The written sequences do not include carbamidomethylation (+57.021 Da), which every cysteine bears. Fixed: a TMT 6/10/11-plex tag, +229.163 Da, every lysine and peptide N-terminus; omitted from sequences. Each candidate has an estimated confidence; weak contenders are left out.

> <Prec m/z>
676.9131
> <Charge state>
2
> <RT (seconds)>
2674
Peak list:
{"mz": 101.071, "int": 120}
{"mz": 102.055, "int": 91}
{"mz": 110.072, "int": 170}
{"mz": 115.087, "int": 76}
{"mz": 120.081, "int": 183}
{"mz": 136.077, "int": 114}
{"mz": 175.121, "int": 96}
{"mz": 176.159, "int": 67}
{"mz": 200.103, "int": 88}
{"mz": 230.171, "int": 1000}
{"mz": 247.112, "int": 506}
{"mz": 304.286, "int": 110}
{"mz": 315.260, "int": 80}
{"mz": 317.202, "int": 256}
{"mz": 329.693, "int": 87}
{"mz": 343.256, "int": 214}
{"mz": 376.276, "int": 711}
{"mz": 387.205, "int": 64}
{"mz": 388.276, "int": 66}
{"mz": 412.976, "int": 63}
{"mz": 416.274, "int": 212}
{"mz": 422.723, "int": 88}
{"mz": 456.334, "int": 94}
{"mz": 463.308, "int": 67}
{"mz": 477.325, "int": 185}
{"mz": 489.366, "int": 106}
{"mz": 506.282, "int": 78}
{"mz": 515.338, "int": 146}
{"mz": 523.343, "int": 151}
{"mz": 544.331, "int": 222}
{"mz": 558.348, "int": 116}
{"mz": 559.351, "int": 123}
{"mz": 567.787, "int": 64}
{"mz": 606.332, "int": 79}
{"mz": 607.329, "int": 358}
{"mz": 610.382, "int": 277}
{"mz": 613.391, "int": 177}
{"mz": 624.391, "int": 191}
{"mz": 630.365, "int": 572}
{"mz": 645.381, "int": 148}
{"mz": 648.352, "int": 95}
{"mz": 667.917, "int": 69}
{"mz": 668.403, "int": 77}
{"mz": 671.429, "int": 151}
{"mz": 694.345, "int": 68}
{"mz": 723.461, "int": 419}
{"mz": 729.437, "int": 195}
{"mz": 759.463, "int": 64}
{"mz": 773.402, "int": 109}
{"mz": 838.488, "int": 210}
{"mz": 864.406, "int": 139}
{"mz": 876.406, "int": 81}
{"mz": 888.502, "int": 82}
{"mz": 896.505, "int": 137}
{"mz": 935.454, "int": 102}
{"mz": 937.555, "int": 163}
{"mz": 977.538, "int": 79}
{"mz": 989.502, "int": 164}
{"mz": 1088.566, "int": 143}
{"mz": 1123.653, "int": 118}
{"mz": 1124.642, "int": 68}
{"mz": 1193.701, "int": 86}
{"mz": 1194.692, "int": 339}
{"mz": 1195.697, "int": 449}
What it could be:
1. SVVDVFTK	0.99
Mods: only the fixed ones
Calculated monoisotopic mass: 1351.8117 Da
Precursor mass error: -0.0 ppm
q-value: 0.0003
Fragment ions:
F immonium	120.081
intact tag	230.171
b1	317.202
y1	376.276
a2	388.276
b2	416.274
y2	477.325
b3	515.338
y3	624.391
b4	630.365
precursor-NH3++	668.403
y4	723.461
b5	729.437
y5	838.488
y6	937.555

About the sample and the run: Species of origin: Rattus norvegicus. The sample: material: adenohypophysis; multiplexed conditions: negative control and GnRH (gonadorelin) treated. Protease for the digest: trypsin. Mass spectrometer Q Exactive HF, fragmentation HCD.